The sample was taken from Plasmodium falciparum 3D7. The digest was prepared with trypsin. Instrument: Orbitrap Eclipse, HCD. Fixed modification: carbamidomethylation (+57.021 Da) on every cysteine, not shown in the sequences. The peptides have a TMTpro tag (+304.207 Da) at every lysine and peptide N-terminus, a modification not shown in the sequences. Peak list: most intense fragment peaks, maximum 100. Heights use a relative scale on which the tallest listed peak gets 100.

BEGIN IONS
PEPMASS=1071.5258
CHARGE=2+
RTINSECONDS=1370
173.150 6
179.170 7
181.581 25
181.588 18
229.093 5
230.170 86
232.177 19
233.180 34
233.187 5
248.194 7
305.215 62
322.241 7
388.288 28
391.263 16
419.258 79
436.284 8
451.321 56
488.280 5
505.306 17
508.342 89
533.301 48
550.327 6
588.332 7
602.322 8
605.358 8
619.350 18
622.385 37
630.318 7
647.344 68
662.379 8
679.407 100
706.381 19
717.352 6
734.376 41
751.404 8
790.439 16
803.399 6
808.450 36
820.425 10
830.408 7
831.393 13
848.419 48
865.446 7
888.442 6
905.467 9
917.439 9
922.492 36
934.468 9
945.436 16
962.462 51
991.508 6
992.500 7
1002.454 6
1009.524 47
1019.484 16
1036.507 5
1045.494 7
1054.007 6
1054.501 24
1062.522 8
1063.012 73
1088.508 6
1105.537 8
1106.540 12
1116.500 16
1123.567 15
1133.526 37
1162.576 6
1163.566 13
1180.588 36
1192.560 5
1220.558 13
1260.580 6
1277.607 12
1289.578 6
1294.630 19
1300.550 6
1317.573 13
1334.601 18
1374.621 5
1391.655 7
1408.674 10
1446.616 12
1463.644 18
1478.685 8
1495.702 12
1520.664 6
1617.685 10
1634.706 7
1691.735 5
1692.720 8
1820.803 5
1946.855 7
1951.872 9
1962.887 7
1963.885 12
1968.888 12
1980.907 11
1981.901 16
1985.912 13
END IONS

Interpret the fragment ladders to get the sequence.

The precursor, m/z 1071.5258 with charge state 2+, has neutral mass 2141.037 Da.

y ions, from the C-terminus, starting at water plus a proton (19.018):
y1 451.321: +432.303 = K(+304.21)
y2 508.342: +57.021 = G
y3 622.385: +114.043 = N
y4 679.407: +57.022 = G
y5 808.450: +129.043 = E
y6 922.492: +114.042 = N
y7 1009.524: +87.032 = S
y8 1123.567: +114.043 = N
y9 1180.588: +57.021 = G
y10 1294.630: +114.042 = N
y11 1408.674: +114.044 = N
y12 1495.702: +87.028 = S
Between the last y ion and the whole peptide (MH+): 646.34 = a gap, not read here

b ions, from the N-terminus, starting at a proton (1.007):
b1 419.258: +418.251 = N with the terminal +304.21
b2 533.301: +114.043 = N
b3 647.344: +114.043 = N
b4 734.376: +87.032 = S
b5 848.419: +114.043 = N
b6 962.462: +114.043 = N
b7 1019.484: +57.022 = G
b8 1133.526: +114.042 = N
b9 1220.558: +87.032 = S
b10 1334.601: +114.043 = N
b11 1463.644: +129.043 = E
b12 1520.664: +57.020 = G
b13 1634.706: +114.042 = N
b14 1691.735: +57.029 = G
The gap from the last b ion to the whole peptide (MH+, less water) is 432.30, which corresponds to K(+304.21)

Assigned peptide NNNSNNGNSNEGNGK, theoretical mass 2141.034 Da.

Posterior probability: 99%
Assigned peaks: 451.321 (y1 +K), 508.342 (y2 +G), 622.385 (y3 +N), 679.407 (y4 +G), 808.450 (y5 +E), 922.492 (y6 +N), 1009.524 (y7 +S), 1123.567 (y8 +N), 1180.588 (y9 +G), 1294.630 (y10 +N), 1408.674 (y11 +N), 1495.702 (y12 +S), 419.258 (b1 +N), 533.301 (b2 +N), 647.344 (b3 +N), 734.376 (b4 +S), 848.419 (b5 +N), 962.462 (b6 +N), 1019.484 (b7 +G), 1133.526 (b8 +N), 1220.558 (b9 +S), 1334.601 (b10 +N), 1463.644 (b11 +E), 1520.664 (b12 +G), 1634.706 (b13 +N), 1691.735 (b14 +G), 605.358 (y3-NH3), 662.379 (y4-NH3), 790.439 (y5-H2O), 905.467 (y6-NH3), 991.508 (y7-H2O), 992.500 (y7-NH3), 1106.540 (y8-NH3), 1162.576 (y9-H2O), 1163.566 (y9-NH3), 1277.607 (y10-NH3), 1391.655 (y11-NH3), 1478.685 (y12-NH3), 630.318 (b3-NH3), 717.352 (b4-NH3), 830.408 (b5-H2O), 831.393 (b5-NH3), 945.436 (b6-NH3), 1002.454 (b7-NH3), 1116.500 (b8-NH3), 1317.573 (b10-NH3), 1446.616 (b11-NH3), 1617.685 (b13-NH3), 391.263 (a1), 505.306 (a2), 619.350 (a3), 706.381 (a4), 820.425 (a5), 934.468 (a6), 1105.537 (a8), 1192.560 (a9), 1062.522 (precursor-H2O 2+), 1063.012 (precursor-NH3 2+), 229.093 (internal NN), 305.215 (tag ion)